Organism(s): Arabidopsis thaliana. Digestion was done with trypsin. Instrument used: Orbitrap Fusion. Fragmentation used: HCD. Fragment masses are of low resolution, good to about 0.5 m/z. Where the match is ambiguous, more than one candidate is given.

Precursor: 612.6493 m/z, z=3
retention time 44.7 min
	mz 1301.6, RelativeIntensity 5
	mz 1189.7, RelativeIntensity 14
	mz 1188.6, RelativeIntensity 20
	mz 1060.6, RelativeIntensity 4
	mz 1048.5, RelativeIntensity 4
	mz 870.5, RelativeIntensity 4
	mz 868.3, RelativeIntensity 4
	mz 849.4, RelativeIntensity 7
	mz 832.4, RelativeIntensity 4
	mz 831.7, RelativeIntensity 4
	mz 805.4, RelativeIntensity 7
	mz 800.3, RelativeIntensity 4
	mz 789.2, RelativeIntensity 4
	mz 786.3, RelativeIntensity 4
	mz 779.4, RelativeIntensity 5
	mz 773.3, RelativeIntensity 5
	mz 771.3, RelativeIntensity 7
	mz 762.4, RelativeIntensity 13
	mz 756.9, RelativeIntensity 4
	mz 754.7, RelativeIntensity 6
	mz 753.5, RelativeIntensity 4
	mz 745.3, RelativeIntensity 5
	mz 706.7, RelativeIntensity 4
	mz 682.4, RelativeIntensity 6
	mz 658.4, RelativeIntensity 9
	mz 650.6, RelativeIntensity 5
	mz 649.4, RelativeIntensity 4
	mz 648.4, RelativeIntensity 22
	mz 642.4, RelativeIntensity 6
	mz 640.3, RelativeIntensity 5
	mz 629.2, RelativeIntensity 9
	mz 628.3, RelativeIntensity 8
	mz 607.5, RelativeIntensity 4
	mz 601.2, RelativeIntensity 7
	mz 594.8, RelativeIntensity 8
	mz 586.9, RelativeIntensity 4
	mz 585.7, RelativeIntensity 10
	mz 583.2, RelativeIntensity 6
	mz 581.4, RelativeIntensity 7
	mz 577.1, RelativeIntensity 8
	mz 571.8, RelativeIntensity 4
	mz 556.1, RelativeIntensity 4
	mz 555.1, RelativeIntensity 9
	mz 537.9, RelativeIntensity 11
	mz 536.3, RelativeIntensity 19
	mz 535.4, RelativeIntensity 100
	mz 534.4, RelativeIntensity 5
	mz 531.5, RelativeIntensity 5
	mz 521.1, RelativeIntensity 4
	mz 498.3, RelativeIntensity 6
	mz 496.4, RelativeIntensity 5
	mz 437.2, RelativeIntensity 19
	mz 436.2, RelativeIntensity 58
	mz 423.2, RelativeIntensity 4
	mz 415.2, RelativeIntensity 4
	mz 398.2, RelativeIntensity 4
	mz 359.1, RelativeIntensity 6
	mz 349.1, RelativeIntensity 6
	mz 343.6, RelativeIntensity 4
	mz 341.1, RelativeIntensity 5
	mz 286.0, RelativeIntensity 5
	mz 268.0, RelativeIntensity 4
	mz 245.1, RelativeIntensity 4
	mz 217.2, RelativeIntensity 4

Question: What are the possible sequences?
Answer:
  TKELEGIDTSNIVSSSR (confidence 0.99)

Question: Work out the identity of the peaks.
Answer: 349.1 -> y3+, 359.1 -> b3+, 436.2 -> y4+, 437.2 -> y4+ isotope, 535.4 -> y5+, 536.3 -> y5+ isotope, 537.9 -> b10++, 583.2 -> b5-H2O+, 585.7 -> b11-H2O++, 594.8 -> b11++, 601.2 -> b5+, 640.3 -> b6-H2O+, 648.4 -> y6+, 649.4 -> y6+ isotope, 658.4 -> b6+, 753.5 -> b7-H2O+, 762.4 -> y7+, 771.3 -> b7+, 849.4 -> y8+, 1188.6 -> b11+, 1189.7 -> b11+ isotope, 1301.6 -> b12+